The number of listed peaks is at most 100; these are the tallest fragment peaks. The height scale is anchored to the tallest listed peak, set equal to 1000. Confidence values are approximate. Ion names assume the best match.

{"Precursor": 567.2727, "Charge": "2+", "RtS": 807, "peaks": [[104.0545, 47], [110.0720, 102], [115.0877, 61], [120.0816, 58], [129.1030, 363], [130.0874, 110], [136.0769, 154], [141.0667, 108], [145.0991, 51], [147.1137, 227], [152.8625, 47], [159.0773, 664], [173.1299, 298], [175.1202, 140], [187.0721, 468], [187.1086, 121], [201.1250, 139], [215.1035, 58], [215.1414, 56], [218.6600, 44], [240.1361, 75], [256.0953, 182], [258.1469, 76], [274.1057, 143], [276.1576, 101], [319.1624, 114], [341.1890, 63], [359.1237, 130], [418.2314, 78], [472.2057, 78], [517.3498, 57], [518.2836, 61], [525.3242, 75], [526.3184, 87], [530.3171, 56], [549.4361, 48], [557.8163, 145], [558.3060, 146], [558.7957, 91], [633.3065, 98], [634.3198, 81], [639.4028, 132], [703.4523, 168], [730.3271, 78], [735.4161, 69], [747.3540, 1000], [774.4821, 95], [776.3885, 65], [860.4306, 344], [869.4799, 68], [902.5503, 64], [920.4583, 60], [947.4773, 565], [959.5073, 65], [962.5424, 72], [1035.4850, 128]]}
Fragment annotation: 147.1137 [y1]; 276.1576 [y2]; 518.2836 [y4]; 633.3065 [y5]; 747.3540 [y6]; 860.4306 [y7]; 947.4773 [y8]; 187.0721 [b2]; 274.1057 [b3]; 129.1030 [y1-H2O]; 130.0874 [y1-NH3]; 258.1469 [y2-H2O]; 730.3271 [y6-NH3]; 256.0953 [b3-H2O]; 159.0773 [a2]; 173.1299 [internal SI-CO]; 201.1250 [internal SI]; 359.1237 [internal NDE]; 472.2057 [internal INDE]
Putative peptide: DASINDEIEK
ID confidence: 0.99
Theoretical neutral mass: 1132.5248 Da | Share of listed intensity explained: 62% | Bonds covered: 7 of 9 | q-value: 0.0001 | Protein: UvrABC system protein B (uvrB, A0A8S0XAC8) | Measured neutral mass: 1132.531 Da | Order not fixed by the main ion series: D1-A2, E7-I8

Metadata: Material from Acididesulfobacillus acetoxydans was analysed. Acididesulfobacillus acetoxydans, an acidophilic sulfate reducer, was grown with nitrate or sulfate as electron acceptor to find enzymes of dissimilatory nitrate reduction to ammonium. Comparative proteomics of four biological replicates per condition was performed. Experimental condition: strain: DSM 29876; material: cells; medium: anoxic basal medium with glycerol and yeast extract; time: mid-exponential phase; treatment: nitrate as electron acceptor (20 mM nitrate). The peptides result from digestion with trypsin. Instrument used: Orbitrap Exploris 480. Fragmentation used: HCD.